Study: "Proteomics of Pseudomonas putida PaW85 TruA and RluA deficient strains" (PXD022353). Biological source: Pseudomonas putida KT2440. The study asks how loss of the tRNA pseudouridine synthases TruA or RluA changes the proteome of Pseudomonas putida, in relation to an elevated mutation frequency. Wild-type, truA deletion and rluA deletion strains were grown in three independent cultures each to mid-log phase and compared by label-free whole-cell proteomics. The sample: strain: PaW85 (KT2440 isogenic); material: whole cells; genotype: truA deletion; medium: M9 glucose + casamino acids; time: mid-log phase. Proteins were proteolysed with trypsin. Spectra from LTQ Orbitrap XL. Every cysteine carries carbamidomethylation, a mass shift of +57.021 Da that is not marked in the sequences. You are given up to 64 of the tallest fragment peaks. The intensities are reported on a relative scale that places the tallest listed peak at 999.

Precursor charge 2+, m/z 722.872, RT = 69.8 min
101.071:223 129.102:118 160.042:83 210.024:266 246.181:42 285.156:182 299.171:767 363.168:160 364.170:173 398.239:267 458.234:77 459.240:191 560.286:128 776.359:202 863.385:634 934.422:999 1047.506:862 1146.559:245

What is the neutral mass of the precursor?
With 1.00728 as the proton mass, (m/z − 1.00728) × 2 = 1443.729 Da.

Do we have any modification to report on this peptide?
No.

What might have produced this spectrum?
  IGQVLASTDEQQR, probability 0.99

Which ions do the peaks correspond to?
101.071: immonium Q | 285.156: internal GQV | 299.171: b3 | 398.239: b4 | 776.359: y6 | 863.385: y7 | 934.422: y8 | 1047.506: y9

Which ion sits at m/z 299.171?
m/z 299.171 is due to b3, that is, the first 3 residues (IGQ), charge 1+.

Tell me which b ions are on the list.
b3 and b4.